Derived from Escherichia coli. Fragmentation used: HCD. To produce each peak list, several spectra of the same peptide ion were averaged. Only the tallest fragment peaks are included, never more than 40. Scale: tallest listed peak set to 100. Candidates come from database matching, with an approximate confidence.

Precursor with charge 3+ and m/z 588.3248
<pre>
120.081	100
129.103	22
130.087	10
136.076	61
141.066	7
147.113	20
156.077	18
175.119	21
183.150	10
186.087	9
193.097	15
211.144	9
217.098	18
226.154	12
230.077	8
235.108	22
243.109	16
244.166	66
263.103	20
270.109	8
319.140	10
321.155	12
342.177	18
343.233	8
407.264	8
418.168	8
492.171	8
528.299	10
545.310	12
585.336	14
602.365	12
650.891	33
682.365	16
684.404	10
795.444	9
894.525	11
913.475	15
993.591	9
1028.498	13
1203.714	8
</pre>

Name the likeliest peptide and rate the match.
AGGYNPPIVVIHGNQVK - near certain

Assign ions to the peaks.
ion	m/z
y1	147.113
y5	545.310
y6	682.365
y7	795.444
y8	894.525
y9	993.591
y11	1203.714
y11^2+	602.365
y12^2+	650.891
b3	186.087
y1-18	129.103
y1-17	130.087
internal-NQV	342.177
internal-PPIV	407.264
Imm-Y	136.076

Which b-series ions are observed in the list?
b3.